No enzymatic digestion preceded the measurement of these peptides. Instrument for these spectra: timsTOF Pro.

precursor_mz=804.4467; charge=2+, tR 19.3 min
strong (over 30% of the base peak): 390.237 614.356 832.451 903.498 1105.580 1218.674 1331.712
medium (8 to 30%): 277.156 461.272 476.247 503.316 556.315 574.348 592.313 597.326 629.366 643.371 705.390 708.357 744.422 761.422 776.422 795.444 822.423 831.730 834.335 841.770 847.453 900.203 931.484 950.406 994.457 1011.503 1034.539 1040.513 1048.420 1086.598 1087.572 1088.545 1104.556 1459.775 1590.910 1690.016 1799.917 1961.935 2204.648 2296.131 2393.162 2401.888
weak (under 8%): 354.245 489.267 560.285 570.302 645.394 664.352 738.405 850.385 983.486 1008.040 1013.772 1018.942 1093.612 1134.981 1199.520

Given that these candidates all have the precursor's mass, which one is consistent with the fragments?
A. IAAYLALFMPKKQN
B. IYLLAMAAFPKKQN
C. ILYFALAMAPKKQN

Answer B: IYLLAMAAFPKKQN. Matched ions (b and y): 1 for A, 12 for B and 3 for C.

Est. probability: 99%
Explained peaks: {"y5": 614.356, "y8": 903.498, "b3": 390.237, "y10": 1105.580, "y7": 832.451, "y11": 1218.674, "y6": 761.422, "y9": 1034.539, "YLLA internal": 461.272, "b5": 574.348, "b8": 847.453, "b2": 277.156, "b6": 705.390, "parent-H2O^2": 795.444, "b7": 776.422, "y5-NH3": 597.326, "y10-NH3": 1088.545, "b4": 503.316, "PKK internal": 354.245, "b13^2": 738.405}